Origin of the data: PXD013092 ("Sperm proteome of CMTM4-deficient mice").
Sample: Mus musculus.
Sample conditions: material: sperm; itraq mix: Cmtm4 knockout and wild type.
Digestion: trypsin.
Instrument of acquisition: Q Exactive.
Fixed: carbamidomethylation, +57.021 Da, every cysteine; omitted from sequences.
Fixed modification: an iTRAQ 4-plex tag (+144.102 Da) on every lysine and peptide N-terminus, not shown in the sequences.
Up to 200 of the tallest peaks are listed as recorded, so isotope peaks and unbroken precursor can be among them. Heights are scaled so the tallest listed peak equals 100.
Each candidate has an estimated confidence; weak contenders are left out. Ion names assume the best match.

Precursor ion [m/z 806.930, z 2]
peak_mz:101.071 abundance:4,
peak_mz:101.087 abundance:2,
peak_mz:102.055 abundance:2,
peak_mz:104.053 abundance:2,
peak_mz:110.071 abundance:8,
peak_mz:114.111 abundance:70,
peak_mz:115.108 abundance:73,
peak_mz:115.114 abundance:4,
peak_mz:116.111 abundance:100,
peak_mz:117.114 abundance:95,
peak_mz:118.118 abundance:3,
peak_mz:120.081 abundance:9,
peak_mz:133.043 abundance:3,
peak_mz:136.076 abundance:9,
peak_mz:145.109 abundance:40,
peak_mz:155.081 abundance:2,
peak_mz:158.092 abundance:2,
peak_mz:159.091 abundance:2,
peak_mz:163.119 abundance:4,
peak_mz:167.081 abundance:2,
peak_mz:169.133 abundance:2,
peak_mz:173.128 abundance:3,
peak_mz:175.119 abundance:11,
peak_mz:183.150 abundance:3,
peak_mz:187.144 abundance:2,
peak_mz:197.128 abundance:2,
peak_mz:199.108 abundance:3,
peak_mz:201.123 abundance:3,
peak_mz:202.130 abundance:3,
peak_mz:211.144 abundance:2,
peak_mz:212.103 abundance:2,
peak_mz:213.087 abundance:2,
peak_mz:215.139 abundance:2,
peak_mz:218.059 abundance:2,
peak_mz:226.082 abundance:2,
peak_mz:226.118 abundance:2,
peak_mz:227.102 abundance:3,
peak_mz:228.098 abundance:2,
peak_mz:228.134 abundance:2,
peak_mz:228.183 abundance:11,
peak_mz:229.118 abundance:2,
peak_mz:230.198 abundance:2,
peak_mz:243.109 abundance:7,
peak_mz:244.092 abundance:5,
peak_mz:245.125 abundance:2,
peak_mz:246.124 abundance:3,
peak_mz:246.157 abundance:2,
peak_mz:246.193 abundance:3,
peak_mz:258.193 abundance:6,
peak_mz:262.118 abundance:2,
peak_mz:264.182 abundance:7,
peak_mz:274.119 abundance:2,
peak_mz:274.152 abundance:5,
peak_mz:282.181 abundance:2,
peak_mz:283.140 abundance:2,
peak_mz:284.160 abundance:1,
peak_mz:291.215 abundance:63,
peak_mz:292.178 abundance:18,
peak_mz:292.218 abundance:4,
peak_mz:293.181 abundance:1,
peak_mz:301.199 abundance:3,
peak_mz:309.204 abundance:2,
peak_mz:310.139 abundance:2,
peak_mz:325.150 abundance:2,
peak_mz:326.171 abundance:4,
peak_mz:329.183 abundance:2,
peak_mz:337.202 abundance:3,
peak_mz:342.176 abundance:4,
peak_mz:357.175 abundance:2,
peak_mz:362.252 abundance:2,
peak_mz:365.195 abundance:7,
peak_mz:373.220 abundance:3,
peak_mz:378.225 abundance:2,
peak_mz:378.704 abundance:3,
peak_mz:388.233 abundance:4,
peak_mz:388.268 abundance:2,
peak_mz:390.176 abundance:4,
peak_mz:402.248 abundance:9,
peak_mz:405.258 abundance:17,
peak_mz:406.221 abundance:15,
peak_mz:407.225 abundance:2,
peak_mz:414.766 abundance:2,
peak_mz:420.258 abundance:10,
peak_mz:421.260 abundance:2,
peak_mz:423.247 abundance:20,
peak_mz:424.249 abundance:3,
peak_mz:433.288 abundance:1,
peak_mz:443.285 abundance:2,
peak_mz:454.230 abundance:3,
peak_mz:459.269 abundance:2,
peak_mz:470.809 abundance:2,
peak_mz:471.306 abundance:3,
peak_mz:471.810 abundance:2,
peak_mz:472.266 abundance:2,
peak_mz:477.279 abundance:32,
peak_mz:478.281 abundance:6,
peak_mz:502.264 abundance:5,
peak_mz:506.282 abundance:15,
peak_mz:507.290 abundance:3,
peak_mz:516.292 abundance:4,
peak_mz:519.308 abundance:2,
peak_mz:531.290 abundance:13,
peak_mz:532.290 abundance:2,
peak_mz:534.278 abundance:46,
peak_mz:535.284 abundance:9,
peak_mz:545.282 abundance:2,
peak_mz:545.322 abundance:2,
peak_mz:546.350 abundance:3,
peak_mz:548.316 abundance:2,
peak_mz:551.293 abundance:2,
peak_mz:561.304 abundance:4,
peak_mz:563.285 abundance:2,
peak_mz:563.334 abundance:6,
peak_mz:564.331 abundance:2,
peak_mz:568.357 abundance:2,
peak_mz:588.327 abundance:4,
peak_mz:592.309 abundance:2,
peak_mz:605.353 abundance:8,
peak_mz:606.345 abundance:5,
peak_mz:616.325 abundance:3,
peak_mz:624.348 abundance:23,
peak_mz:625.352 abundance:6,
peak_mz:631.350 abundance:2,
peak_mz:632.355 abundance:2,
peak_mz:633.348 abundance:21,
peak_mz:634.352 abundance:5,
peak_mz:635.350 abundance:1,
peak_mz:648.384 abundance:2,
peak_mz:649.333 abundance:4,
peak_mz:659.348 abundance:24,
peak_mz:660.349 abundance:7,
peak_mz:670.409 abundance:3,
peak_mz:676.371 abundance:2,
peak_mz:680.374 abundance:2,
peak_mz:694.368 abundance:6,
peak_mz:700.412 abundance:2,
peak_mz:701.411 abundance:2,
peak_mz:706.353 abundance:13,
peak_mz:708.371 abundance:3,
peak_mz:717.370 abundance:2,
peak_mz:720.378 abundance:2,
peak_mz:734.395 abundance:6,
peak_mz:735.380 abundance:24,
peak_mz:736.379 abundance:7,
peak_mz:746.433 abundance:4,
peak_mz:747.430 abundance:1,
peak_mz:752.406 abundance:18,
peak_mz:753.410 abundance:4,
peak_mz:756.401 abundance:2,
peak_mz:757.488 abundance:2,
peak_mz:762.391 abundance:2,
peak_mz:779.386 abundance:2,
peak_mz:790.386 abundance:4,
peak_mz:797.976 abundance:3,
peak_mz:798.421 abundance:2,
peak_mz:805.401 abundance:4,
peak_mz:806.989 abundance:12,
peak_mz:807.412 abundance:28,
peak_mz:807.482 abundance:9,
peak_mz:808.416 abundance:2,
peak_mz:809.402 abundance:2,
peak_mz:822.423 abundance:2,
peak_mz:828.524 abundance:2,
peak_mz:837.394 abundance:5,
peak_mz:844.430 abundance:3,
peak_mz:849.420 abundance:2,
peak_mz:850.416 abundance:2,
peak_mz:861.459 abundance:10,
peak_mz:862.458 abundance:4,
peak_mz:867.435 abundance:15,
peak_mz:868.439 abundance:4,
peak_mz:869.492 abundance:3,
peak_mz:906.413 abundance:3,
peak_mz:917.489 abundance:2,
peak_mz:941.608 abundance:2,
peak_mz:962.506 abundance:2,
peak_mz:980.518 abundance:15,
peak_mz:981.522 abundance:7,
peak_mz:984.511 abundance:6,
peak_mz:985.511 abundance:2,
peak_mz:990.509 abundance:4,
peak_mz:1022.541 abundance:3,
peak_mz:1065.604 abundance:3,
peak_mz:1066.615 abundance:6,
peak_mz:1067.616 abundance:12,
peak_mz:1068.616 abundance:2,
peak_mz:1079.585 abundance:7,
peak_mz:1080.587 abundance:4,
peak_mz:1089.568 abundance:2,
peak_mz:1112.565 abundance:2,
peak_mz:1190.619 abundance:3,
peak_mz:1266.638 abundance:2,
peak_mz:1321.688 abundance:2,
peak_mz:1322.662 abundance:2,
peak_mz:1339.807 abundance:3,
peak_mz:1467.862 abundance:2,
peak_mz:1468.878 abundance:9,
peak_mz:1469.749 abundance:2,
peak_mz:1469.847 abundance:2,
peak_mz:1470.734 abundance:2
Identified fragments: 101.071 imm. Q; 102.055 imm. E; 114.111 reporter; 115.108 reporter; 115.114 reporter; 116.111 reporter; 117.114 reporter; 118.118 reporter 13C; 120.081 imm. F; 145.109 intact tag; 201.123 internal-LD-CO; 228.134 internal-QV; 229.118 internal-LD; 243.109 internal-NQ; 244.092 internal-DQ; 264.182 a1; 291.215 y1; 292.178 b1; 292.218 y1 13C; 293.181 b1 13C; 342.176 internal-NQV; 357.175 internal-LDQ; 378.225 a2; 402.248 y2-H2O; 406.221 b2; 407.225 b2 13C; 420.258 y2; 421.260 y2 13C; 459.269 y3-H2O; 477.279 y3; 478.281 y3 13C; 506.282 a3; 507.290 a3 13C; 531.290 y8-H2O 2+; 534.278 b3; 535.284 b3 13C; 605.353 a4; 616.325 b4-NH3; 624.348 y4; 625.352 y4 13C; 633.348 b4; 634.352 b4 13C; 635.350 b4 13C2; 734.395 y5-H2O; 735.380 y5-NH3; 736.379 y5-NH3 13C; 746.433 b5; 747.430 b5 13C; 752.406 y5; 753.410 y5 13C; 798.421 parent-NH3 2+; 844.430 b6-NH3; 849.420 y6-H2O; 850.416 y6-H2O 13C; 861.459 b6; 862.458 b6 13C; 867.435 y6; 868.439 y6 13C; 962.506 y7-H2O; 980.518 y7; 981.522 y7 13C; 1079.585 y8; 1080.587 y8 13C; 1190.619 y9-NH3; 1321.688 y10; 1322.662 b10
Interpretation: FNQVLDQFGEK
Estimated confidence: almost certain
Molecular formula: C68[13C]6H113N17[15N]2O21; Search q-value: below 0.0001; Protein's organism: Mus musculus; Stretches of unproven order: none